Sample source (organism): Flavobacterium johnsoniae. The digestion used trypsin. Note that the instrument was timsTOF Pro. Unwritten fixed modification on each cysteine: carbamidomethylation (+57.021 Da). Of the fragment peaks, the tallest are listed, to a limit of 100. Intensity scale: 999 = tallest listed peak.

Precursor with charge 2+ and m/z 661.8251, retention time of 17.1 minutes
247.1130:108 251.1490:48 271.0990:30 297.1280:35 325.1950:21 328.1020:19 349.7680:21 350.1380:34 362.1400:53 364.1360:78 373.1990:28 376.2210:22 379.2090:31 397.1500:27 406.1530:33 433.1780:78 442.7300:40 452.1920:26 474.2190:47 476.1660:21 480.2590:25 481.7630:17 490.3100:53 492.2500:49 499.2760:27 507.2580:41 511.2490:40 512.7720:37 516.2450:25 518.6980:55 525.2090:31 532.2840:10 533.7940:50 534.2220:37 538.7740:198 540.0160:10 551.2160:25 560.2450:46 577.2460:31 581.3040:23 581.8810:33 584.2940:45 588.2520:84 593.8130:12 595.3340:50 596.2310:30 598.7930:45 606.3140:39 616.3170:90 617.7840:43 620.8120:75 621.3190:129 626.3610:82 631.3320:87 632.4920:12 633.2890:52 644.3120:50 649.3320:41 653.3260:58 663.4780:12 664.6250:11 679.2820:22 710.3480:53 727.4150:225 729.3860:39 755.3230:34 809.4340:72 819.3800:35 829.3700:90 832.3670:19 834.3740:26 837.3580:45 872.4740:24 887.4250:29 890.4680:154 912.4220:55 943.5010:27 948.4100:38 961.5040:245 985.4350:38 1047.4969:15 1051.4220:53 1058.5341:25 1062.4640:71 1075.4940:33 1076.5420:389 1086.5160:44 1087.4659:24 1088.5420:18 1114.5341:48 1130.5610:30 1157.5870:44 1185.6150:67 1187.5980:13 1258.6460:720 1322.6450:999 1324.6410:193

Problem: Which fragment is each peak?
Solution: 376.2210 [y3], 626.3610 [y5], 727.4150 [y6], 890.4680 [y7], 961.5040 [y8], 1076.5420 [y9], 538.7740 [y9++], 247.1130 [b2], 362.1400 [b3], 433.1780 [b4], 596.2310 [b5], 474.2190 [b8++], 1075.4940 [b9], 872.4740 [y7-H2O], 943.5010 [y8-H2O], 1058.5341 [y9-H2O], 1157.5870 [y10-H2O], 633.2890 [b6-CH4SO], 679.2820 [b6-H2O], 1047.4969 [a9], 1322.6450 [p], 350.1380 [DAY internal], 379.2090 [HIQ internal], 480.2590 [THIQ internal]

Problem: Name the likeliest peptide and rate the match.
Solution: M[+15.9949]VDAYTHIQTK
How sure: 0.99